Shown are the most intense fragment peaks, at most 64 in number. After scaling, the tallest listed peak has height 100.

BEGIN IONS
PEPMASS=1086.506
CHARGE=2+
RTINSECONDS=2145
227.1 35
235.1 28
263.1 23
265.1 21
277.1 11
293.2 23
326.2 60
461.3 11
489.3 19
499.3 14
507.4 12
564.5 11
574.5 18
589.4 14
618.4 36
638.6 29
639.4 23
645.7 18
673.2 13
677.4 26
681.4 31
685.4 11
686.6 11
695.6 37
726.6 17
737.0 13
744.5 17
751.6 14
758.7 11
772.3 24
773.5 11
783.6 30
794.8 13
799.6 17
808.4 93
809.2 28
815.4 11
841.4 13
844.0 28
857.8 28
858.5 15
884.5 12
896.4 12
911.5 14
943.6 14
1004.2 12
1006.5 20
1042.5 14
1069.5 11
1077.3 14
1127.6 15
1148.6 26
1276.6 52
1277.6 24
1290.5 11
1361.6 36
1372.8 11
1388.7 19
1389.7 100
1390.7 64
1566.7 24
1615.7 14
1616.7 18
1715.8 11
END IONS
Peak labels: 896.4 (y7), 263.1 (b2), 772.3 (b7), 1006.5 (b9), 1148.6 (b11), 1276.6 (b12), 1389.7 (b13), 695.6 (b13++), 1615.7 (b15), 808.4 (b15++), 1004.2 (b18++), 277.1 (y2-H2O), 489.3 (b5-NH3), 618.4 (b6-NH3), 1372.8 (b13-NH3), 235.1 (a2), 841.4 (a8), 1361.6 (a13), 1277.6 (b12 M+1), 1390.7 (b13 M+1)
Call: VYAGN(+0.98)EHPHAAQLPEVYEF
Confidence: 90%
Modified residues: deamidation on N5 | Molecular formula: C100H138N24O31 | Explained intensity: 45% | Cleavages seen: 8 of 18 | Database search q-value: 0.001 | Measured neutral mass: 2170.997 Da | Order taken from the database: V1-Y2, A3-H7, P8-H9, P14-E15, V16-E18

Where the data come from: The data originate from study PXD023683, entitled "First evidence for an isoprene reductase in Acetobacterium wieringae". The sample: organism: enrichment culture (Acetobacterium wieringae and Comamonas sp.); material: cells; medium: H2/bicarbonate minimal medium; treatment: no isoprene; time: 10 days. The protein sample was treated with trypsin for digestion. These are HCD spectra acquired on Orbitrap Fusion Lumos. Fragments were measured at unit resolution, so match them within 0.5 m/z.